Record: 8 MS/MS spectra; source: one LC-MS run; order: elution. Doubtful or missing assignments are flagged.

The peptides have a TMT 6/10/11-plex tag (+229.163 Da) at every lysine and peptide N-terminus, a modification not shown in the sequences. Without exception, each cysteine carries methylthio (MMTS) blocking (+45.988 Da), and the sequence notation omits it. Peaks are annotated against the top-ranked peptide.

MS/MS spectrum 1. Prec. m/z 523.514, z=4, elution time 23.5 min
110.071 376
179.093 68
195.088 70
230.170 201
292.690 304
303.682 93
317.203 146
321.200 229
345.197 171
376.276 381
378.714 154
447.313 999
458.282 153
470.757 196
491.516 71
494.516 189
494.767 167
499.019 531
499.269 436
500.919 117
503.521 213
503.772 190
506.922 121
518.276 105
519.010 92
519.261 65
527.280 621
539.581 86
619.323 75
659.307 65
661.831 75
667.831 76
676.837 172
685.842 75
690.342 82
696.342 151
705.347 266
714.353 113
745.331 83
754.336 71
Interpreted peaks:
m/z 376.276: y1
m/z 447.313: y2
m/z 292.690: y3++
m/z 321.200: y4++
m/z 378.714: y5++
m/z 345.197: b1
m/z 458.282: b2
m/z 754.336: b12++
m/z 527.280: b8-H2O++
m/z 619.323: b10-H3PO4++
m/z 659.307: b10-H2O++
m/z 676.837: b11-H3PO4++
m/z 705.347: b12-H3PO4++
m/z 745.331: b12-H2O++
m/z 317.203: a1
m/z 499.019: prec-H3PO4++++
m/z 519.010: prec-H2O++++
m/z 519.261: prec-NH3++++
m/z 195.088: int GH
m/z 110.071: immonium H
m/z 230.170: tag ion
m/z 499.269: prec-H3PO4++++ M+1
Sequence: DIPGRESSPS(+79.97)N(+0.98)GHAK (0.80); else DIPGRESS(+79.97)PSNGHAK as its M+1 isotope (0.05)

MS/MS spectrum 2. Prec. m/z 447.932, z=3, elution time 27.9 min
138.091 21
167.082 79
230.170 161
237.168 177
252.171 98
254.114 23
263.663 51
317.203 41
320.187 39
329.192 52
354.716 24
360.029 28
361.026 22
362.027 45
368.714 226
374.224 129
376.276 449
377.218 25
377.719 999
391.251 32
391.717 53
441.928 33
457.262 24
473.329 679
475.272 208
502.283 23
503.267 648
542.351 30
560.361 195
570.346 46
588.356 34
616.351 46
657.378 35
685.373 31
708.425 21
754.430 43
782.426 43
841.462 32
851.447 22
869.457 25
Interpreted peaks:
m/z 376.276: y1
m/z 473.329: y2
m/z 237.168: y2++
m/z 560.361: y3
m/z 685.373: b5
m/z 782.426: b6
m/z 869.457: b7
m/z 542.351: y3-H2O
m/z 851.447: b7-H2O
m/z 657.378: a5
m/z 754.430: a6
m/z 841.462: a7
m/z 441.928: prec-H2O+++
m/z 230.170: tag ion
Sequence: AEAPSPSPK (0.75)

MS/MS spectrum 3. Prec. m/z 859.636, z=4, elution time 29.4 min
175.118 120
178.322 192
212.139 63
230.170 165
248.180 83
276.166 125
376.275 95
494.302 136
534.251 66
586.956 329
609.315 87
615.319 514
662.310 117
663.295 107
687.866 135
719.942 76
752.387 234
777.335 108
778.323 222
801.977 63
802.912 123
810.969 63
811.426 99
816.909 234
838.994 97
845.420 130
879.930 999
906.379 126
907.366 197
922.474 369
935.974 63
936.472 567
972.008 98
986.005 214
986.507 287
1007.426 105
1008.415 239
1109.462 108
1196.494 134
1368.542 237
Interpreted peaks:
m/z 175.118: y1
m/z 276.166: y2
m/z 534.251: y4
m/z 663.295: y5
m/z 778.323: y6
m/z 907.366: y7
m/z 1008.415: y8
m/z 1109.462: y9
m/z 1196.494: y10
m/z 494.302: b4++
m/z 687.866: b7++
m/z 752.387: b8++
m/z 816.909: b9++
m/z 845.420: b10++
m/z 879.930: b11-H3PO4++
m/z 936.472: b12-H3PO4++
m/z 986.005: b13-H3PO4++
m/z 230.170: tag ion
m/z 986.507: b13-H3PO4++ M+1
Sequence: KREDEEEEEGS(+79.97)IVNGSTTEDEEQ(+0.98)TR (0.90)
Theoretical neutral mass: 3434.5252 Da

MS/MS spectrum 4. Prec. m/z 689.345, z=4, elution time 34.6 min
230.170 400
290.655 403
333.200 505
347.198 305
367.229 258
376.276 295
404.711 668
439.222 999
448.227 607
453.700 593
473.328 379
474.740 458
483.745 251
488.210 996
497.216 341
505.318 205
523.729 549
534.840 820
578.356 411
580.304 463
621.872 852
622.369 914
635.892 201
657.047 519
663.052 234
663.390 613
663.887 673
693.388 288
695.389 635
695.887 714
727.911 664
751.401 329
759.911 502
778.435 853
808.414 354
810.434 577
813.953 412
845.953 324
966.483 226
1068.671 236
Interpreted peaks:
m/z 376.276: y1
m/z 473.328: y2
m/z 1068.671: y7
m/z 534.840: y7++
m/z 578.356: y8++
m/z 621.872: y9++
m/z 695.389: y10++
m/z 759.911: y11++
m/z 810.434: y12++
m/z 845.953: y13++
m/z 367.229: b1
m/z 453.700: b6++
m/z 497.216: b7++
m/z 663.390: y10-CH4SO++
m/z 727.911: y11-CH4SO++
m/z 751.401: y11-NH3++
m/z 778.435: y12-CH4SO++
m/z 813.953: y13-CH4SO++
m/z 580.304: b4-H3PO4
m/z 290.655: b4-H3PO4++
m/z 693.388: b5-H3PO4
m/z 347.198: b5-H3PO4++
m/z 808.414: b6-H3PO4
m/z 404.711: b6-H3PO4++
m/z 448.227: b7-H3PO4++
m/z 488.210: b7-H2O++
m/z 966.483: b8-H3PO4
m/z 483.745: b8-H3PO4++
m/z 523.729: b8-H2O++
m/z 230.170: tag ion
m/z 622.369: y9++ M+1
m/z 663.887: y10-CH4SO++ M+1
m/z 695.887: y10++ M+1
Sequence: HSGS(+79.97)LDSAATQ(+0.98)M(+15.99)SSPQLTRPK (0.85)
Theoretical neutral mass: 2753.3461 Da

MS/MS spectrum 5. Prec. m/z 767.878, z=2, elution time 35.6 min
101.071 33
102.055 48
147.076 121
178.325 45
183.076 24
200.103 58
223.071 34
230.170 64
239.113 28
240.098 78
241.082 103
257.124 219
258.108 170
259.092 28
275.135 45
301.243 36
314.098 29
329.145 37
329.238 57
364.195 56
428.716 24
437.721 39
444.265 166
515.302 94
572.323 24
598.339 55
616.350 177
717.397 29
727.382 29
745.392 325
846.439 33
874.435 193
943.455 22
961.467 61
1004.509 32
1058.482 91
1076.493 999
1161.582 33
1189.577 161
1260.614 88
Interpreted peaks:
m/z 147.076: y1
m/z 275.135: y2
m/z 329.238: b1
m/z 444.265: b2
m/z 515.302: b3
m/z 616.350: b4
m/z 745.392: b5
m/z 874.435: b6
m/z 961.467: b7
m/z 1076.493: b8
m/z 1189.577: b9
m/z 1260.614: b10
m/z 257.124: y2-H2O
m/z 258.108: y2-NH3
m/z 329.145: y3-NH3
m/z 598.339: b4-H2O
m/z 727.382: b5-H2O
m/z 943.455: b7-H2O
m/z 1058.482: b8-H2O
m/z 301.243: a1
m/z 717.397: a5
m/z 846.439: a6
m/z 1161.582: a9
m/z 200.103: int AQ
m/z 241.082: int EE-H2O
m/z 259.092: int EE
m/z 101.071: immonium Q
m/z 102.055: immonium E
m/z 230.170: tag ion
Sequence: VDATEESDLAQQ (0.99)
Theoretical neutral mass: 1533.7361 Da
Cleavage: one end was not made by the enzyme

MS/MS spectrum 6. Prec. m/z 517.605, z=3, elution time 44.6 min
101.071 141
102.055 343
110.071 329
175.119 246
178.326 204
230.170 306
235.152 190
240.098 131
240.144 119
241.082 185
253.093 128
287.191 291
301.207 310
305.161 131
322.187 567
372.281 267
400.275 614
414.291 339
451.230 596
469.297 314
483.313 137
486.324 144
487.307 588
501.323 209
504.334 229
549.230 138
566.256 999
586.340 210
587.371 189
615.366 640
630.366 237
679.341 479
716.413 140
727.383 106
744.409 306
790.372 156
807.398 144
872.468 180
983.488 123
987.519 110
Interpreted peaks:
m/z 175.119: y1
m/z 322.187: y2
m/z 451.230: y3
m/z 566.256: y4
m/z 679.341: y5
m/z 807.398: y6
m/z 287.191: b1
m/z 400.275: b2
m/z 487.307: b3
m/z 615.366: b4
m/z 744.409: b5
m/z 872.468: b6
m/z 305.161: y2-NH3
m/z 549.230: y4-NH3
m/z 790.372: y6-NH3
m/z 469.297: b3-H2O
m/z 727.383: b5-NH3
m/z 372.281: a2
m/z 587.371: a4
m/z 716.413: a5
m/z 101.071: immonium Q
m/z 102.055: immonium E
m/z 230.170: tag ion
Sequence: GLSQEQLN(+0.98)EFR (0.99)
Theoretical neutral mass: 1549.7939 Da

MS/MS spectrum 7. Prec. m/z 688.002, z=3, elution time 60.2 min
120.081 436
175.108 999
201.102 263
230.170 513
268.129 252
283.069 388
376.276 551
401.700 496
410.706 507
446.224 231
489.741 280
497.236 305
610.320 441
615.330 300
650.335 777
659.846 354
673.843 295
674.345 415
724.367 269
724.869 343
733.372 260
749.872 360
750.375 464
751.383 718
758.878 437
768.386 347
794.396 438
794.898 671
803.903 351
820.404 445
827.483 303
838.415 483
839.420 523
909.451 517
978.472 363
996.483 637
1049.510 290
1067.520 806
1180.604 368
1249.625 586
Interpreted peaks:
m/z 175.108: y2
m/z 650.335: b4
m/z 751.383: b5
m/z 838.415: b6
m/z 909.451: b7
m/z 996.483: b8
m/z 1067.520: b9
m/z 1180.604: b10
m/z 733.372: b5-H2O
m/z 820.404: b6-H2O
m/z 978.472: b8-H2O
m/z 1049.510: b9-H2O
m/z 1249.625: b11-H3PO4
m/z 120.081: immonium F
m/z 230.170: tag ion
m/z 839.420: b6 M+1
Sequence: FSGETSASALS(+79.97)PTSAAIVG (0.95)
Theoretical neutral mass: 2060.9870 Da
Cleavage: one end was not made by the enzyme

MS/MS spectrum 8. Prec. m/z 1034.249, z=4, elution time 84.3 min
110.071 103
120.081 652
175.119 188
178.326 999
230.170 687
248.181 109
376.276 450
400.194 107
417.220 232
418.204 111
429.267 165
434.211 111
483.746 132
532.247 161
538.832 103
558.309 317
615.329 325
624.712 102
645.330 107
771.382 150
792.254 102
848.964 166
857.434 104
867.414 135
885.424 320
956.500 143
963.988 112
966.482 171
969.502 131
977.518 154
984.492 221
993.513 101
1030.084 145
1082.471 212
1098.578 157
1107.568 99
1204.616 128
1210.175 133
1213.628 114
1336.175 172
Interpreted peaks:
m/z 175.119: y1
m/z 417.220: y3
m/z 532.247: y4
m/z 645.330: y5
m/z 848.964: y12++
m/z 977.518: y14++
m/z 429.267: b3
m/z 558.309: b4
m/z 615.329: b5
m/z 1082.471: b9
m/z 400.194: y3-NH3
m/z 771.382: b7-H3PO4
m/z 885.424: b8-H3PO4
m/z 984.492: b9-H3PO4
m/z 120.081: immonium F
m/z 230.170: tag ion
Sequence: AGAEGSS(+79.97)NVFSMFDQTQIQEFKEAFTVIDQNR as its M+1 isotope (0.45); else AGAEGS(+79.97)SNVFSMFDQTQIQEFKEAFTVIDQNR as its M+1 isotope (0.35); else AGAEGS(+79.97)SNVFSMFDQTQ(+0.98)IQEFKEAFTVIDQNR (0.05)

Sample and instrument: Sample species: Mus musculus. Protease: trypsin. Mass spectrometer: Orbitrap Fusion Lumos.